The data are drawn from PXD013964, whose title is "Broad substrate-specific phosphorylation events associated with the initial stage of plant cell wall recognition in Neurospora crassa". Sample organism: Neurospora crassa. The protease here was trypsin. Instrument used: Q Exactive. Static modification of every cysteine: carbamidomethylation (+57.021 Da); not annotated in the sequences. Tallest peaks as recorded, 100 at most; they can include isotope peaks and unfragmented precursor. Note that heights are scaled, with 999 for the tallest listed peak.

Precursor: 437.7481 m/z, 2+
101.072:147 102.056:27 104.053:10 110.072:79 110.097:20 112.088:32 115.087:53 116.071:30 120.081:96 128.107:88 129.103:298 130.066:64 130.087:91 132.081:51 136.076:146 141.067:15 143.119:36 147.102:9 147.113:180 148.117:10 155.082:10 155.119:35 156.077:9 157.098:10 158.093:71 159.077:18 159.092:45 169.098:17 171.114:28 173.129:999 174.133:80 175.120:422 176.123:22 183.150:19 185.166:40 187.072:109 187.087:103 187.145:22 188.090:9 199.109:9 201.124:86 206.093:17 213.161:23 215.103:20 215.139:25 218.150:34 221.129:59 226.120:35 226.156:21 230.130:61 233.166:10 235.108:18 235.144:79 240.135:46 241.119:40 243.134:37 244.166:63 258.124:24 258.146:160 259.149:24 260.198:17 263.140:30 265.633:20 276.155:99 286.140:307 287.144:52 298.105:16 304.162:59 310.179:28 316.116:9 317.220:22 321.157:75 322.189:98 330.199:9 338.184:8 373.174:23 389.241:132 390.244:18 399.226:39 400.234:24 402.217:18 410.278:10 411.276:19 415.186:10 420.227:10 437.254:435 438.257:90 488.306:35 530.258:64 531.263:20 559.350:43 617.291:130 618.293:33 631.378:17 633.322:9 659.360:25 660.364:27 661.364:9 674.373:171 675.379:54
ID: TVDAVIEK
Confidence: almost certain
Elemental formula: C38H67N9O14 | Calculated monoisotopic mass: 873.4807 Da | Error: +1.0 ppm | Bonds covered: 6 of 7 | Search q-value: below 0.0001 | Source protein: Probable endonuclease LCL3 (NCU02134, Q7SE42) | Precursor neutral mass: 873.482 Da | Residues whose order the peaks leave open: T1-V2
Labelled peaks: immonium E 102.06, y1-H2O 129.10, y1-NH3 130.09, y1 147.11, y1 iso1 148.12, a2 173.13, a2 iso1 174.13, b2 201.12, y2-H2O 258.15, y2-H2O iso1 259.15, y2 276.16, int(VDA) 286.14, int(VDA) iso1 287.14, y3 389.24, y3 iso1 390.24, int(DAVI) 399.23, y4 488.31, y5 559.35, y6 674.37, y6 iso1 675.38